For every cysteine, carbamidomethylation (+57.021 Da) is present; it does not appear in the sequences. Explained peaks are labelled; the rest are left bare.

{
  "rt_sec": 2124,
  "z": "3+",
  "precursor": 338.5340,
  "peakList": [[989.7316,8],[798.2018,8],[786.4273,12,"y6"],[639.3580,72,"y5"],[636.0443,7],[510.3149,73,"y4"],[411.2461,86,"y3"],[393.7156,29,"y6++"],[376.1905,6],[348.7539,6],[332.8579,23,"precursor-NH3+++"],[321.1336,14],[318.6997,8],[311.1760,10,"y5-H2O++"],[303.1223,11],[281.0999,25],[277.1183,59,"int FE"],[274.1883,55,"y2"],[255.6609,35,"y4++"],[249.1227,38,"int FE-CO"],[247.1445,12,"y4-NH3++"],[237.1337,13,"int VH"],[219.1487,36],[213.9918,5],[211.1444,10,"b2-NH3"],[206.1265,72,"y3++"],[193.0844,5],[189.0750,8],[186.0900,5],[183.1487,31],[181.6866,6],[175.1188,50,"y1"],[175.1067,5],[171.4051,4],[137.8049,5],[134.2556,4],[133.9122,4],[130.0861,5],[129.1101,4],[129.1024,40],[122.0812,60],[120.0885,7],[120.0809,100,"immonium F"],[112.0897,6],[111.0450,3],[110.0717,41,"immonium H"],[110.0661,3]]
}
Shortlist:
  KVFEVHVR	0.99
PTMs: none
Monoisotopic mass: 1012.5818 Da
Precursor error: -1.6 ppm
Matched intensity: 70%
From protein: Intercellular adhesion molecule 2 (ICAM2, P13598)
Position in protein: 25-32
Measured neutral mass: 1012.580 Da
Order not fixed by the main ion series: K1-V2

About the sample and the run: The analysed material came from Homo sapiens. Precursors were fragmented using HCD.